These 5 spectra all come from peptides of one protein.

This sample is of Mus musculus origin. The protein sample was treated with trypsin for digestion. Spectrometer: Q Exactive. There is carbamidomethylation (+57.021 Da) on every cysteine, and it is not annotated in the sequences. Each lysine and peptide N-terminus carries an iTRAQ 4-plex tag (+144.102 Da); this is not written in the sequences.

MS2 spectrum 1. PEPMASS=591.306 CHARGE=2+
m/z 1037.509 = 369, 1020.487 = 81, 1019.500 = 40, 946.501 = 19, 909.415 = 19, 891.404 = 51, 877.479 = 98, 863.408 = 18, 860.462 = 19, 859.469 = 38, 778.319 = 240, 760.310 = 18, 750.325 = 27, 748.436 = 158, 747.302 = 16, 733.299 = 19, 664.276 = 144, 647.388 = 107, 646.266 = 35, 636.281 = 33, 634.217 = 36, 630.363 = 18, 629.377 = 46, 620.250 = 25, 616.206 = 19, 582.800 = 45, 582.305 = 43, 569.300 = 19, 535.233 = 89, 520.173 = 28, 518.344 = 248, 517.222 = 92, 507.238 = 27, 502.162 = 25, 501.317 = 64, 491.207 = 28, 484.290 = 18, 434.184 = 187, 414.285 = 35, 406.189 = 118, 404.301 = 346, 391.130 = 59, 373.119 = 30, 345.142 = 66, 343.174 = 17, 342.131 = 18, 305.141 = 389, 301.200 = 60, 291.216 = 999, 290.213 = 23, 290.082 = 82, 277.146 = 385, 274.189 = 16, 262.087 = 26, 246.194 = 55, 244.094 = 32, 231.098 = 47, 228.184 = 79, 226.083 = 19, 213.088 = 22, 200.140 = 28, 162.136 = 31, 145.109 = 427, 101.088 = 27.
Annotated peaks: 291.216 (y1); 404.301 (y2); 518.344 (y3); 647.388 (y4); 748.436 (y5); 877.479 (y6); 305.141 (b1); 434.184 (b2); 535.233 (b3); 664.276 (b4); 778.319 (b5); 891.404 (b6); 274.189 (y1-NH3); 501.317 (y3-NH3); 629.377 (y4-H2O); 630.363 (y4-NH3); 859.469 (y6-H2O); 517.222 (b3-H2O); 646.266 (b4-H2O); 760.310 (b5-H2O); 277.146 (a1); 406.189 (a2); 507.238 (a3); 636.281 (a4); 750.325 (a5); 863.408 (a6); 582.305 (precursor-H2O²⁺); 582.800 (precursor-NH3²⁺); 213.088 (int(ET-H2O)); 226.083 (int(EN-H2O)); 231.098 (int(ET)); 244.094 (int(EN)); 345.142 (int(TEN)); 145.109 (whole tag)
Best hit: CETENIK
Probability correct: 99%

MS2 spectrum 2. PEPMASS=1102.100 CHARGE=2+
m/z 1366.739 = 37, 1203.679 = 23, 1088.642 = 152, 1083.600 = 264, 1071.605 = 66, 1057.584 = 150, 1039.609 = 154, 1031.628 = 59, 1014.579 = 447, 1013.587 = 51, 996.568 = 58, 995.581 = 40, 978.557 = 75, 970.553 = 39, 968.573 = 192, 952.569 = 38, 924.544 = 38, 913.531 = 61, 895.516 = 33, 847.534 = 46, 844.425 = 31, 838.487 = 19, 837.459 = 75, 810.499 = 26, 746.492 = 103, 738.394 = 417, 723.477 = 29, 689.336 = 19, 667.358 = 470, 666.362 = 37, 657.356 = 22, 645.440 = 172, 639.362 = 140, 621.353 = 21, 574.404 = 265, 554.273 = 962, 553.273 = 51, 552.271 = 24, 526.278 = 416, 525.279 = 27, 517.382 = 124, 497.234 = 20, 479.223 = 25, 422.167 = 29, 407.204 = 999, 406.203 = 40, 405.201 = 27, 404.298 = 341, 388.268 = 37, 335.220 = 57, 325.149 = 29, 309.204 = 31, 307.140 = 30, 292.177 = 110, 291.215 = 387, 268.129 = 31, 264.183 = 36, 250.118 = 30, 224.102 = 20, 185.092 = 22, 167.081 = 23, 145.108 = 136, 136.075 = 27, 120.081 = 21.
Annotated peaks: 291.215 (y1); 404.298 (y2); 517.382 (y3); 574.404 (y4); 645.440 (y5); 746.492 (y6); 847.534 (y7); 1031.628 (y9); 1088.642 (y10); 1203.679 (y11); 1366.739 (y12); 292.177 (b1); 407.204 (b2); 554.273 (b3); 667.358 (b4); 738.394 (b5); 837.459 (b6); 1071.605 (y10-NH3); 264.183 (a1); 526.278 (a3); 639.362 (a4); 167.081 (int(PS-H2O)); 185.092 (int(PS)); 120.081 (immonium F); 136.075 (immonium Y); 145.108 (whole tag)
Best hit: FDFIAVYDGPSTTAGLLK
Probability correct: 99%

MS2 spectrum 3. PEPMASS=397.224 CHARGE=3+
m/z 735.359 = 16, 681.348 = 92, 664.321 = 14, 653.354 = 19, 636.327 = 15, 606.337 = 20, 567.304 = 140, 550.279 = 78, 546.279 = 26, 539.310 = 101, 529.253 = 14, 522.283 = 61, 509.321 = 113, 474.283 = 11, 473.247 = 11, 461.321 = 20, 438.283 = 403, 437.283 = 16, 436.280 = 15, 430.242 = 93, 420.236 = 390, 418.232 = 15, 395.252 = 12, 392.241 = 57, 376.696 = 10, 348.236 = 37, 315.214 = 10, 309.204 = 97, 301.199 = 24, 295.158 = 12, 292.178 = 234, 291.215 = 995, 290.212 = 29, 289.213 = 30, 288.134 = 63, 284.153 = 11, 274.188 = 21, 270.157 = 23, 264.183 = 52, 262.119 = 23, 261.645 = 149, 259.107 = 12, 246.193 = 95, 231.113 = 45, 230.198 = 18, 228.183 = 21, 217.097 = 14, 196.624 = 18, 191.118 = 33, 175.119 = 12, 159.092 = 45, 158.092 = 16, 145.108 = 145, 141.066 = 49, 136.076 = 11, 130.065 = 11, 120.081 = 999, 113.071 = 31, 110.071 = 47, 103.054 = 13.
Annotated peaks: 291.215 (y1); 438.283 (y2); 509.321 (y3); 292.178 (b1); 420.236 (b2); 567.304 (b3); 681.348 (b4); 274.188 (y1-NH3); 606.337 (y4-NH3); 550.279 (b3-NH3); 664.321 (b4-NH3); 735.359 (b5-NH3); 264.183 (a1); 392.241 (a2); 539.310 (a3); 653.354 (a4); 262.119 (int(FN)); 120.081 (immonium F); 145.108 (whole tag)
Best hit: FQFNAFK
Probability correct: 99%

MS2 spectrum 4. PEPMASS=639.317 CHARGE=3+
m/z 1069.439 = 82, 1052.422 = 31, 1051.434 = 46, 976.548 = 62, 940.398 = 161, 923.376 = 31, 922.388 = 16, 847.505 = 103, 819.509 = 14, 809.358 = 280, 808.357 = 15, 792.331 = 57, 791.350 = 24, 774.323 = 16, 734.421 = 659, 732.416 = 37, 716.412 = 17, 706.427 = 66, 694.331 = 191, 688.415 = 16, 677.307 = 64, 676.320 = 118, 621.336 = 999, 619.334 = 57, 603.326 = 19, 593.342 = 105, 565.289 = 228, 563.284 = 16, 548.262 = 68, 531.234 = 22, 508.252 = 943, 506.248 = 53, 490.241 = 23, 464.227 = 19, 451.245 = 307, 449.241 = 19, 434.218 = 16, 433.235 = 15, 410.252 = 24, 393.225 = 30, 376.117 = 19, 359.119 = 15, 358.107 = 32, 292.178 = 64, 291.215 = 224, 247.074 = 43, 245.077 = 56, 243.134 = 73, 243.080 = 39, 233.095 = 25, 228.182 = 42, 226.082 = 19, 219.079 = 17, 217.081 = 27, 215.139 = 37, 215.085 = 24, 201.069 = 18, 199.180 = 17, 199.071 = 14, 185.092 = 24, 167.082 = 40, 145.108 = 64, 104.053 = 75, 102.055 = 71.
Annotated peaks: 291.215 (y1); 451.245 (y2); 565.289 (y3); 694.331 (y4); 809.358 (y5); 940.398 (y6); 1069.439 (y7); 292.178 (b1); 393.225 (b2); 508.252 (b3); 621.336 (b4); 734.421 (b5); 847.505 (b6); 976.548 (b7); 433.235 (y2-H2O); 434.218 (y2-NH3); 548.262 (y3-NH3); 676.320 (y4-H2O); 677.307 (y4-NH3); 791.350 (y5-H2O); 792.331 (y5-NH3); 922.388 (y6-H2O); 923.376 (y6-NH3); 1051.434 (y7-H2O); 1052.422 (y7-NH3); 490.241 (b3-H2O); 603.326 (b4-H2O); 716.412 (b5-H2O); 593.342 (a4); 706.427 (a5); 819.509 (a6); 199.071 (int(TD-H2O)); 215.139 (int(LE-CO)); 217.081 (int(TD)); 219.079 (int(MD-CO)); 243.134 (int(LE)); 245.077 (int(DE)); 247.074 (int(MD)); 358.107 (int(EMD-H2O)); 359.119 (int(DEN)); 376.117 (int(EMD)); 102.055 (immonium E); 104.053 (immonium M); 145.108 (whole tag)
Best hit: FTDLLLEMDENCK
Probability correct: 99%

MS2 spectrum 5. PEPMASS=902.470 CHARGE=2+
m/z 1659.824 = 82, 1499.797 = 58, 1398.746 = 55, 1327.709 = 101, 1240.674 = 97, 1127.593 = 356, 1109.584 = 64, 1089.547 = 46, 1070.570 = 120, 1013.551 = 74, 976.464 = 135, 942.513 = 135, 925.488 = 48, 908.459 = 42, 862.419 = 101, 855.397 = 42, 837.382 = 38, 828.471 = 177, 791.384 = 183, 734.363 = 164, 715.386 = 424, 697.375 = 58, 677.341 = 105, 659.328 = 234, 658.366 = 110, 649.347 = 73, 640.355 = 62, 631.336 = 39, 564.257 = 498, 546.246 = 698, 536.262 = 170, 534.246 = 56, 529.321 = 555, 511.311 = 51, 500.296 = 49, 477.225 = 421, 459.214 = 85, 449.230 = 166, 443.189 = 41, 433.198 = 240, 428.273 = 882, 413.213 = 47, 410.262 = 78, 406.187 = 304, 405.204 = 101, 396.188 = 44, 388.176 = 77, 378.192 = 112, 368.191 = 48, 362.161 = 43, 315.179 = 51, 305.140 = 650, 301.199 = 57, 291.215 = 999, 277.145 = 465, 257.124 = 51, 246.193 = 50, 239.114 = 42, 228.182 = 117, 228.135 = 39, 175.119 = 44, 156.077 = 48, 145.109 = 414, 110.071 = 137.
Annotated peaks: 291.215 (y1); 428.273 (y2); 529.321 (y3); 658.366 (y4); 715.386 (y5); 828.471 (y6); 942.513 (y7); 1013.551 (y8); 1070.570 (y9); 1127.593 (y10); 1240.674 (y11); 1327.709 (y12); 1398.746 (y13); 1499.797 (y14); 305.140 (b1); 406.187 (b2); 477.225 (b3); 564.257 (b4); 677.341 (b5); 734.363 (b6); 791.384 (b7); 862.419 (b8); 976.464 (b9); 1089.547 (b10); 410.262 (y2-H2O); 511.311 (y3-H2O); 640.355 (y4-H2O); 697.375 (y5-H2O); 925.488 (y7-NH3); 1109.584 (y10-H2O); 388.176 (b2-H2O); 459.214 (b3-H2O); 546.246 (b4-H2O); 659.328 (b5-H2O); 277.145 (a1); 378.192 (a2); 449.230 (a3); 536.262 (a4); 649.347 (a5); 228.135 (int(NL)); 239.114 (int(TH)); 110.071 (immonium H); 145.109 (whole tag)
Best hit: CTASLGGANLGETHK
Probability correct: 99%

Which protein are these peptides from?
CUB and zona pellucida-like domain-containing protein 1 (Cuzd1, P70412).

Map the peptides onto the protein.
CTASLGGANLGETHK (32-46), CETENIK (85-91), FTDLLLEMDENCK (196-208), FDFIAVYDGPSTTAGLLK (209-226), FQFNAFK (480-486).

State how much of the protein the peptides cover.
10% of the sequence (60 out of 607 residues).